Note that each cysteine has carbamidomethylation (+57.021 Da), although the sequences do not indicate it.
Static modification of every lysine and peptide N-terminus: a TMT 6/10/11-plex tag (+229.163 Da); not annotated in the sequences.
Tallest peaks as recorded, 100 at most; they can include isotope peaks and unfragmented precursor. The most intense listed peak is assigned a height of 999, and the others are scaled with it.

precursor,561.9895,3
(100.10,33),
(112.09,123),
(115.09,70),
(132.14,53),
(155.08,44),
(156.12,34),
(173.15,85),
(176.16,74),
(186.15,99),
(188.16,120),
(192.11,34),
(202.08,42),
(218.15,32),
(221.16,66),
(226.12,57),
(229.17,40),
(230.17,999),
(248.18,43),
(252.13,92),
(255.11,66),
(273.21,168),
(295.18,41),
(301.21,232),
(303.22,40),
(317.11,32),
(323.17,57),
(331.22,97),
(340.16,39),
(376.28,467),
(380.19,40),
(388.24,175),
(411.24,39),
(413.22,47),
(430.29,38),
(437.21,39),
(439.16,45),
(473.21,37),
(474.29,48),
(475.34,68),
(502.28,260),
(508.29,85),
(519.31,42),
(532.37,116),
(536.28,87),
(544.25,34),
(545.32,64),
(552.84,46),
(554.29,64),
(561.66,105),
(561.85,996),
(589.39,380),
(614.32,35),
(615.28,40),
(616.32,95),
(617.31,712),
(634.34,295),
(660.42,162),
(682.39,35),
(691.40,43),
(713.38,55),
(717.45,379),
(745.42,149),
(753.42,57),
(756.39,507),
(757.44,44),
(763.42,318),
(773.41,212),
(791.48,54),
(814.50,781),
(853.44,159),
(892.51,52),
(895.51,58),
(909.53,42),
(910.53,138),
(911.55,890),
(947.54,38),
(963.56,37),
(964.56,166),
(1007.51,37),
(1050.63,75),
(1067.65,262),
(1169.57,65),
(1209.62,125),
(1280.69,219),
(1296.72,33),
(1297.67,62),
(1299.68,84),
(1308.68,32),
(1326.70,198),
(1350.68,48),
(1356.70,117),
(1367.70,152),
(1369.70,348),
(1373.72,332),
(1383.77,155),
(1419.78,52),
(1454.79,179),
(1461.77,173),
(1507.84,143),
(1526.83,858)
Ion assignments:
y1 376.28
y2 475.34
y3 532.37
y4 589.39
y5 660.42
y6 717.45
y7 814.50
y8 911.55
y9 1067.65
y11 1296.72
b1 301.21
b2 388.24
b3 502.28
b4 617.31
b5 773.41
b11 1209.62
b12 1308.68
y9-17 1050.63
b5-17 756.39
b6-17 853.44
b8-17 1007.51
a1 273.21
a3 474.29
a5 745.42
a12 1280.69
PG internal 155.08
SN internal 202.08
PGA internal 226.12
PPG internal 252.13
SND internal 317.11
PPGA internal 323.17
PGAGG internal 340.16
PPGAG internal 380.19
PPGAGG internal 437.21
SNDR internal 473.21
immonium R-17 112.09
cleaved tag 230.17
Leading candidate: ASNDRPPGAGGVK
Confidence: 0.99
Modifications: only the fixed ones; Error: -0.2 ppm; Explained intensity: 53%; Bonds covered: 12 of 12; Protein's organism: Homo sapiens; Precursor neutral mass: 1682.947 Da; Residues whose order the peaks leave open: none

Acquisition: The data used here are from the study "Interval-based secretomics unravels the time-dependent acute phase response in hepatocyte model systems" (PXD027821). The sample was obtained from Homo sapiens. Sample details: material: secretome (cell culture supernatant). The protease used was trypsin. The spectra were recorded on Q Exactive.